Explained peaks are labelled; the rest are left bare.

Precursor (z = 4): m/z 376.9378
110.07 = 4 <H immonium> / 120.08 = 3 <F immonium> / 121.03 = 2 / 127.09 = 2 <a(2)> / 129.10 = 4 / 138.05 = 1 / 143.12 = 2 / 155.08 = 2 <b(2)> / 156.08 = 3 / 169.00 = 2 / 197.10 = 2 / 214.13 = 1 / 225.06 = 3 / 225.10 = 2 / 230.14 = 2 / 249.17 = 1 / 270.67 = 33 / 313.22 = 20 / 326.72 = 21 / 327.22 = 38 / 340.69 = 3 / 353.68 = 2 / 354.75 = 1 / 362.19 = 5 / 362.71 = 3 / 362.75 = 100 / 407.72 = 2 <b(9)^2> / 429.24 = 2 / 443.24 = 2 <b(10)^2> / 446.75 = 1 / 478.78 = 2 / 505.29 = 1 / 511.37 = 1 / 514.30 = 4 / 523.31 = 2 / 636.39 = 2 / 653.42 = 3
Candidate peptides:
- GPKGFGRGGAESHTF (60%)

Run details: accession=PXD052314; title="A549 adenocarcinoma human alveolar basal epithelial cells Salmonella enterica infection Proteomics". The study covers Escherichia coli and Homo sapiens. Experimental condition: strain: A549; material: cells. Enzyme field: none; sample not digested. The spectra come from Orbitrap Exploris 480, and fragmentation was by HCD.